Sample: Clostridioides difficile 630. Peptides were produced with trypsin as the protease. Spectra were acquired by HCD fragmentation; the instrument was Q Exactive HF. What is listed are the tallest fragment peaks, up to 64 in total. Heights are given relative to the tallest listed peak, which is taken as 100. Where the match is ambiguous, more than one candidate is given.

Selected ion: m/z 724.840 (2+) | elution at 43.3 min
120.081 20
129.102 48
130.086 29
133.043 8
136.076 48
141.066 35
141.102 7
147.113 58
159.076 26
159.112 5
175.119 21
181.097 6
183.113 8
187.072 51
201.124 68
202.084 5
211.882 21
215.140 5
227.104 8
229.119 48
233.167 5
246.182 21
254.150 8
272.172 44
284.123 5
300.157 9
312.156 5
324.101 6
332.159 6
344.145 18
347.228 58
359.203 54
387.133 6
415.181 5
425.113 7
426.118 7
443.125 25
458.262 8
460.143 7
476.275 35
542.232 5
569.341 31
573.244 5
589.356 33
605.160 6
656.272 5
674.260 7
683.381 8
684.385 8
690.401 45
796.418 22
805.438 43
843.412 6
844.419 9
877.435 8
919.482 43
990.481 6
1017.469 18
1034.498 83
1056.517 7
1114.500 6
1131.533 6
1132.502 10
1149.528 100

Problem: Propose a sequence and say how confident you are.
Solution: ADLDDNDTLETVK
Probability: 0.99
Close rivals: none

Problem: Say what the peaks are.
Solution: 147.11: y1+; 246.18: y2+; 347.23: y3+; 476.28: y4+; 589.36: y5+; 690.40: y6+; 805.44: y7+; 919.48: y8+; 1034.50: y9+; 1149.53: y10+; 187.07: b2+; 300.16: b3+; 415.18: b4+; 129.10: y1-H2O+; 130.09: y1-NH3+; 458.26: y4-H2O+; 1017.47: y9-NH3+; 1131.53: y10-H2O+; 1132.50: y10-NH3+; 159.08: a2+; 183.11: int TV-H2O; 201.12: int TV; 215.14: int TL; 229.12: int DL; 344.15: int DLD

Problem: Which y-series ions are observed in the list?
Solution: y1, y2, y3, y4, y5, y6, y7, y8, y9 and y10.

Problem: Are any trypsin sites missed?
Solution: It has none.